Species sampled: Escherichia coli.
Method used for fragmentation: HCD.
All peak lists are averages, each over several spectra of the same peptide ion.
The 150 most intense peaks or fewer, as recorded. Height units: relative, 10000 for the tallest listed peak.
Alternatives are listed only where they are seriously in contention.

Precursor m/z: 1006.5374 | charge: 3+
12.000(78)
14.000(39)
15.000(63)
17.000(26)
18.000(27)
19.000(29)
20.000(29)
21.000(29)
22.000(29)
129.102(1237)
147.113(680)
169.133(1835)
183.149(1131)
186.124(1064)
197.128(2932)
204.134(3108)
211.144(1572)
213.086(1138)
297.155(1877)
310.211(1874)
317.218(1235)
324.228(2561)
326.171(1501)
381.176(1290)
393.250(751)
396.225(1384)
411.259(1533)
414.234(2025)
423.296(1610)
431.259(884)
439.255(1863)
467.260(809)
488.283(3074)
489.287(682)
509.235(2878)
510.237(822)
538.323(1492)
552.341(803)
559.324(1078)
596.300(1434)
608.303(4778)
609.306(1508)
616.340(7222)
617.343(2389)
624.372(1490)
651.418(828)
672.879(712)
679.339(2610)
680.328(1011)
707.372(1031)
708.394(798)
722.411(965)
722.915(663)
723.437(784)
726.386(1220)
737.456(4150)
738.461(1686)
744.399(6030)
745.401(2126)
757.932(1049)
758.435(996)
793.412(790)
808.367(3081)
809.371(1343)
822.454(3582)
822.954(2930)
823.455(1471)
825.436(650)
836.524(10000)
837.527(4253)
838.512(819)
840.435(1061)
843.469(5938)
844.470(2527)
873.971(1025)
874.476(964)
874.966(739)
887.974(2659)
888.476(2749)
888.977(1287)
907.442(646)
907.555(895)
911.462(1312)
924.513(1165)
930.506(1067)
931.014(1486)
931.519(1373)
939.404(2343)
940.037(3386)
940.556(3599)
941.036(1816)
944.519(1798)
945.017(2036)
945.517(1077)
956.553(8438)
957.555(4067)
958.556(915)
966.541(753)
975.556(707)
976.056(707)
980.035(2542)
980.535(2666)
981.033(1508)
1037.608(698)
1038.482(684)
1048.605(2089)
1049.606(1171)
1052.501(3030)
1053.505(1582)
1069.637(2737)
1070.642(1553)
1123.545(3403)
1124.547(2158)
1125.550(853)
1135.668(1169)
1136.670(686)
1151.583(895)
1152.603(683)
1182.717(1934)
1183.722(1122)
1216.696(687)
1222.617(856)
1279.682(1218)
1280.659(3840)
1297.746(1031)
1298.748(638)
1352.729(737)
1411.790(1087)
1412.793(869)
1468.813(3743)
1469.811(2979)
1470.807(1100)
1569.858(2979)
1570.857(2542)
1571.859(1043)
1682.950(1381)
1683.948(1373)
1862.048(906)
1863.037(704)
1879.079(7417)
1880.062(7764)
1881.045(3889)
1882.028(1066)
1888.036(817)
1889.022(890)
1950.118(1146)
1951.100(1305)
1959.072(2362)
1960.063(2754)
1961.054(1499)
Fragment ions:
y1	147.113
y2	204.134
y3	317.218
y4	431.259
y5	488.283
y6	559.324
y7	616.340
y8	744.399
y9	843.469
y10	956.553
y11	1069.637
y12	1182.717
y13	1297.746
y14	1411.790
y15	1468.813
y16	1569.858
y17	1682.950
y19	1879.079
y19++	940.037
y20	1950.118
y20++	975.556
b2	213.086
b4	381.176
b5	509.235
b6	608.303
b7	679.339
y1-H2O	129.102
y2-H2O	186.124
y4-NH3	414.234
y19-NH3	1862.048
y20-H2O++	966.541
internal PV-CO	169.133
internal PV	197.128
internal PAQ	297.155
internal PVL	310.211
internal PAQV	396.225
internal PVLT	411.259
internal PAQVA	467.260
internal PAQVAE	596.300
y5 isotope	489.287
b5 isotope	510.237
b6 isotope	609.306
y7 isotope	617.343
y8 isotope	745.401
y9 isotope	844.470
y10 isotope	957.555
y10 2nd isotope	958.556
y20++ isotope	976.056
y11 isotope	1070.642
y12 isotope	1183.722
y13 isotope	1298.748
y14 isotope	1412.793
y15 isotope	1469.811
y15 2nd isotope	1470.807
y16 isotope	1570.857
y16 2nd isotope	1571.859
y17 isotope	1683.948
y19-NH3 isotope	1863.037
y19 isotope	1880.062
y19 2nd isotope	1881.045
y19 3rd isotope	1882.028
y20 isotope	1951.100
Putative peptide: PDPAQVAEM(+15.99)LAPVLTGNDLILVQGAGNIGK
Assignment confidence: fairly high
Other candidates: PDPAQVAEMLAP(+15.99)VLTGNDLILVQGAGNIGK [very low]
Modified residues: oxidation on M9
Chemical formula: C132H221N35O43S
Intensity explained: 52%
Order taken from the database: P1-D2, P3-A4, E8-L10, P12-V13